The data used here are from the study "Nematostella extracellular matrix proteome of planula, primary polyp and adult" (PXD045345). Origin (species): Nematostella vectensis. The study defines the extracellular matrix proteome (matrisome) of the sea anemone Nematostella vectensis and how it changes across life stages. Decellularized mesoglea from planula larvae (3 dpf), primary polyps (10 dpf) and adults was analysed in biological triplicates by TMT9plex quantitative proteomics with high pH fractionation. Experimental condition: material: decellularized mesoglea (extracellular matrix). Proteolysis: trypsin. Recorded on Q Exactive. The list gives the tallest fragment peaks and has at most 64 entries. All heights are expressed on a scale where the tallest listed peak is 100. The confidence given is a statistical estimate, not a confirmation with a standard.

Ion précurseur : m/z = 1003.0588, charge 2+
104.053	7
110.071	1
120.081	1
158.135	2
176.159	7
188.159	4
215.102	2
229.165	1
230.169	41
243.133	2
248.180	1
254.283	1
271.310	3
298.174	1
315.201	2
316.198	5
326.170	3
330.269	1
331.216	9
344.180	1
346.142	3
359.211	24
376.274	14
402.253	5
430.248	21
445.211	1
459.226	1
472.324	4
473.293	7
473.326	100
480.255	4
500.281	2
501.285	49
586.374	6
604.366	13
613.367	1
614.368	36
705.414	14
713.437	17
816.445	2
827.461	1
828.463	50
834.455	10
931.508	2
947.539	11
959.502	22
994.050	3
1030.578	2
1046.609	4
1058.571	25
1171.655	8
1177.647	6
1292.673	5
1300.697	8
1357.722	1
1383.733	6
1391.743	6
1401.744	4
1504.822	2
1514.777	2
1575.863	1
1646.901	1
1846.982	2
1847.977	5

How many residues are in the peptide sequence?
14 residues in total.

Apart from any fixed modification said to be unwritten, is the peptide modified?
Yes, the following: a TMT 6/10/11-plex tag on the N-terminus and a TMT 6/10/11-plex tag on K14.

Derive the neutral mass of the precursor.
Result 2004.103 Da; calc: (m/z − 1.00728) × 2.

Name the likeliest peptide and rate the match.
(tmt)-EAAIVDMVLETMPK(tmt)
Confidence: 99%
Alternatives: -

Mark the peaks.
{"104.05": "imm M", "215.10": "int. VD", "230.17": "intact tag", "243.13": "int. LE", "326.17": "int. LET-H2O", "331.22": "a1", "344.18": "int. LET", "346.14": "int. VDM", "359.21": "b1", "376.27": "y1", "402.25": "a2", "430.25": "b2", "445.21": "int. VDMV", "459.23": "int. IVDM", "473.29": "a3", "473.33": "y2", "501.29": "b3", "586.37": "a4", "604.37": "y3", "614.37": "b4", "705.41": "y4", "713.44": "b5", "816.45": "y5-H2O", "828.46": "b6", "834.46": "y5", "931.51": "a7", "947.54": "y6", "959.50": "b7", "994.05": "parent-H2O(2+)", "1030.58": "a8", "1046.61": "y7", "1058.57": "b8", "1171.66": "b9", "1177.65": "y8", "1292.67": "y9", "1300.70": "b10", "1383.73": "b11-H2O", "1391.74": "y10", "1401.74": "b11", "1504.82": "y11", "1514.78": "b12-H2O", "1575.86": "y12", "1646.90": "y13"}

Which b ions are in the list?
b1, b2, b3, b4, b5, b6, b7, b8, b9, b10 and b11.

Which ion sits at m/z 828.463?
The ion b6 accounts for m/z 828.463: the first 6 residues (EAAIVD), charge 1+.

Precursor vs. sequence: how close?
m/z (calc) = 1003.0593; error = -0.5 ppm.